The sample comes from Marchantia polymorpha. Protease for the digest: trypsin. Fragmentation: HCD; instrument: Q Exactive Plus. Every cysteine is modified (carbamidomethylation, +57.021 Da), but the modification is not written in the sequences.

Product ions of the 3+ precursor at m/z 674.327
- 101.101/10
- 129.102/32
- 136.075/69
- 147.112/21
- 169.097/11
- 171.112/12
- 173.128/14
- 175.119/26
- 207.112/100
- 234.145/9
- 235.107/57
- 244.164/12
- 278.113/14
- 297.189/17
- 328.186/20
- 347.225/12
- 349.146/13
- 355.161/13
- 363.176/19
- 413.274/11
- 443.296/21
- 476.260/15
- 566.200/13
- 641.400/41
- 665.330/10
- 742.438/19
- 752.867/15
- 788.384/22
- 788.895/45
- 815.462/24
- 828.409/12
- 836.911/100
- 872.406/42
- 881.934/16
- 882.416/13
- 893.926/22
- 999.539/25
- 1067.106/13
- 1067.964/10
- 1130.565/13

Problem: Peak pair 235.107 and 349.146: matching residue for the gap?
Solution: Observed 114.039, residue mass 114.043, matched to asparagine (N).

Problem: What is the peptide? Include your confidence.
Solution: AYNPAADSTMGAETPTPAKK
Conf.: 0.99

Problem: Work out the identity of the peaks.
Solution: {"207.112": "a2", "836.911": "y17^2", "136.075": "imm(Y)", "235.107": "b2", "641.400": "y6", "129.102": "y1-18", "999.539": "y10", "788.384": "y16^2", "893.926": "y18^2", "147.112": "y1", "443.296": "y4", "742.438": "y7", "297.189": "internal PAK", "752.867": "y15^2", "278.113": "internal YN", "349.146": "b3", "355.161": "internal PAAD", "1130.565": "y11", "828.409": "y17-17^2", "169.097": "internal PA"}

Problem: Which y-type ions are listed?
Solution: y1, y4, y6, y7, y10, y11, y15, y16, y17 and y18.

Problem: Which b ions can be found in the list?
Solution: b2 and b3.